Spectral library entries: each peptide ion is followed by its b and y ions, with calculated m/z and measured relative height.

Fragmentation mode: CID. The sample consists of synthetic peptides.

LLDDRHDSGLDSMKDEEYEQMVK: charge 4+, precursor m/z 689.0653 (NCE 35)
227.175, 3 = b2
246.181, 2 = y2
342.202, 3 = b3
375.698, 4 = b6++
377.222, 2 = y3
399.197, 2 = y6++
413.198, 2 = b11+++
433.212, 9 = b7++
442.209, 2 = b12+++
457.229, 4 = b4
463.718, 2 = y7++
476.728, 9 = b8++
477.216, 2 = y11+++
485.889, 2 = b13+++
505.280, 14 = y4
506.227, 3 = y12+++
528.239, 2 = y8++
544.569, 2 = y13+++
561.781, 13 = b10++
566.930, 8 = b15+++
582.264, 5 = y14+++
585.753, 4 = y9++
609.944, 12 = b16+++
613.330, 8 = b5
619.294, 25 = b11++
630.282, 5 = y16+++
634.323, 6 = y5
649.800, 9 = y10++
652.958, 17 = b17+++
662.810, 11 = b12++
668.624, 8 = y17+++
707.313, 8 = b18+++
714.310, 5 = y18+++
715.321, 4 = y11++
728.330, 7 = b13++
750.389, 7 = b6
758.837, 22 = y12++
766.344, 18 = y19+++
792.378, 13 = b14++
793.013, 14 = b20+++
797.386, 14 = y6
804.686, 35 = y20+++
816.350, 20 = y13++
836.693, 6 = b21+++
843.029, 100 = y21+++
849.891, 5 = b15++
865.416, 7 = b7
869.716, 6 = b22+++
880.723, 37 = y22+++
901.403, 20 = y15++
914.413, 6 = b16++
926.429, 10 = y7
944.919, 26 = y16++
978.934, 5 = b17++
1002.432, 6 = y17++
1009.470, 2 = b9
1055.471, 8 = y8
1060.465, 3 = b18++
1070.962, 2 = y18++
1122.554, 1 = b10
1124.987, 3 = b19++
1170.498, 9 = y9
1189.016, 6 = b20++
1254.536, 2 = b21++

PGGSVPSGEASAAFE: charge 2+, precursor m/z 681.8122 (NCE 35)
212.103, 3 = b3
295.129, 16 = y2
299.135, 2 = b4
366.166, 12 = y3
398.203, 49 = b5
437.203, 5 = y4
495.256, 2 = b6
524.235, 9 = y5
582.288, 5 = b7
595.272, 20 = y6
639.310, 4 = b8
724.315, 2 = y7
768.352, 20 = b9
781.336, 3 = y8
839.389, 11 = b10
868.368, 2 = y9
926.421, 6 = b11
965.421, 100 = y10
997.458, 12 = b12
1064.490, 3 = y11
1068.496, 39 = b13
1215.564, 11 = b14

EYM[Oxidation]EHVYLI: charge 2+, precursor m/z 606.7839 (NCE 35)
245.186, 48 = y2
293.113, 2 = b2
408.249, 10 = y3
440.149, 2 = b3
460.731, 5 = y7++
484.695, 11 = b7++
507.318, 4 = y4
541.237, 100 = b8++
542.263, 23 = y8++
569.191, 3 = b4
644.377, 2 = y5
706.250, 2 = b5
773.419, 3 = y6
805.319, 12 = b6
920.455, 3 = y7
968.382, 52 = b7
1081.466, 27 = b8